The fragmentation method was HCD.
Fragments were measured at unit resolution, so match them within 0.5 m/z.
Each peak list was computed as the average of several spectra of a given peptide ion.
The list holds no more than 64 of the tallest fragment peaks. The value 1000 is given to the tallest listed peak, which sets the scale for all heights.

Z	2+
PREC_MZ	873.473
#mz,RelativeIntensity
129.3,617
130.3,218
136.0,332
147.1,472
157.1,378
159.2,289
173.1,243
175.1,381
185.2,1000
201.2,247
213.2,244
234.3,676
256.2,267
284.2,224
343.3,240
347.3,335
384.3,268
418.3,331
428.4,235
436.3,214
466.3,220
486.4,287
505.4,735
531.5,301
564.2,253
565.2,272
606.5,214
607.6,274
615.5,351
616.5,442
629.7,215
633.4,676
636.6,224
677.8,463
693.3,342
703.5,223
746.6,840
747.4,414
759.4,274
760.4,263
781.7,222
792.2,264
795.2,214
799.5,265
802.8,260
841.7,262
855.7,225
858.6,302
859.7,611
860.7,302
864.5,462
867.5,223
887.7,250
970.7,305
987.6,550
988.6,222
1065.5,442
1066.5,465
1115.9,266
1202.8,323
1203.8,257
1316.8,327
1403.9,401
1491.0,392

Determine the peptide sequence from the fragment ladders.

A precursor at m/z 873.473 with charge 2+ means a neutral mass of 1744.931 Da.

The y-ion series, read from the C-terminus, with a start of 19.018 (water plus a proton):
y1 147.1: +128.1 = K/Q
y2 234.3: +87.2 = S
y3 347.3: +113.0 = L/I
y4 418.3: +71.0 = A
y5 505.4: +87.1 = S
y6 633.4: +128.0 = K/Q
y7 746.6: +113.2 = L/I
y8 859.7: +113.1 = L/I
y9 987.6: +127.9 = K/Q
y10 1115.9: +128.3 = K/Q
y11 1202.8: +86.9 = S
y12 1316.8: +114.0 = N
y13 1403.9: +87.1 = S
y14 1491.0: +87.1 = S
Difference between MH+ and the last y ion: 254.9 = a mass that would fit R + V

Reading from the N-terminal end, the b series starts at a proton (1.007):
b2 185.2: +184.2 = a mass that would fit A + L/I, or P + S
b3 256.2: +71.0 = A
b4 343.3: +87.1 = S
b? 759.4: +416.1 = a gap (residues unknown)
b? 887.7: +128.3 = K/Q

Reading, N- to C-terminus: [184.2 Da]ASSNS(K/Q)(K/Q)LL(K/Q)SALS(K/Q) (unresolved stretches are given as masses). L = Leu or Ile.

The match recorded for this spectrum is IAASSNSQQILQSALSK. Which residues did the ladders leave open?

184.2 = IA (calculated 184.121)
Calculated mass 1744.932 Da; observed 1744.931 Da.

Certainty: 0.99
Ions assigned: 185.2 [b2]; 746.6 [y7]; 505.4 [y5]; 633.4 [y6]; 234.3 [y2]; 129.3 [y1-H2O]; 859.7 [y8]; 987.6 [y9]; 147.1 [y1]; 864.5 [precursor-H2O^2]; 747.4 [y7 M+1]; 1403.9 [y13]; 1491.0 [y14]; 157.1 [a2]; 347.3 [y3]; 418.3 [y4]; 1316.8 [y12]; 1202.8 [y11]; 860.7 [y8 M+1]; 759.4 [b8]; 256.2 [b3]; 1115.9 [y10]; 841.7 [y8-H2O]; 1203.8 [y11 M+1]; 887.7 [b9]; 343.3 [b4]; 781.7 [y15^2]; 988.6 [y9 M+1]